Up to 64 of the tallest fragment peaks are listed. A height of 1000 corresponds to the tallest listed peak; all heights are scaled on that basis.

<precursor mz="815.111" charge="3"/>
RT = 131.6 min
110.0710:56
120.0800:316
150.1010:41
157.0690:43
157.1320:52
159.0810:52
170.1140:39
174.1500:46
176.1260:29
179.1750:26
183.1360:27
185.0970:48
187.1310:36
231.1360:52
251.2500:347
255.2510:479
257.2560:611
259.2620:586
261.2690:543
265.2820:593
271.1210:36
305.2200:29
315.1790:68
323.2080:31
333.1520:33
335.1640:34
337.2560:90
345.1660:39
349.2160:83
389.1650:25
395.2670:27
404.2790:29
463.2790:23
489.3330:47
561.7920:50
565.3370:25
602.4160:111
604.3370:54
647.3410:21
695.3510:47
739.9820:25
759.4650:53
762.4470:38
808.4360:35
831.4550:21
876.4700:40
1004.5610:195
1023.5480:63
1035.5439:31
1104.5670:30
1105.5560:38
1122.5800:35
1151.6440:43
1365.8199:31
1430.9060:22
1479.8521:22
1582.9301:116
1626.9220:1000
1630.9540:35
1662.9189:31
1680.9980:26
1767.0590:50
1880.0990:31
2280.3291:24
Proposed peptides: {"(tmtpro)-LALC(cam)SADSVAFPVLTHPARN": 0.90}
Modified residues: a TMTpro tag on the N-terminus and carbamidomethylation on C4
Monoisotopic mass: 2442.3014 Da
Intensity explained: 14%
Bond coverage: 8 of 19
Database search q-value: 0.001
From protein: GTPase-activating protein and VPS9 domain-containing protein 1 (Gapvd1, A0A8C2QG51)
Order not fixed by the main ion series: L1-A2, S5-D7, V9-F11, P12-V13, T15-N20
Assigned peaks:
120.0800 immonium F
1004.5610 y_9
602.4160 b_3
110.0710 immonium H
489.3330 b_2
695.3510 y_6
762.4470 b_4
808.4360 y_7
1122.5800 b_8
1035.5439 b_7
1104.5670 b_8-H2O

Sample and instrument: The sample comes from Cricetulus griseus. Conditions of this sample: run type: fraction series; strain: CHO-K1 GS; material: cells; extract: tryptic peptides, high pH reversed-phase fraction; fraction: fraction 4. Digestion: trypsin. Mass spectrometer: timsTOF Pro.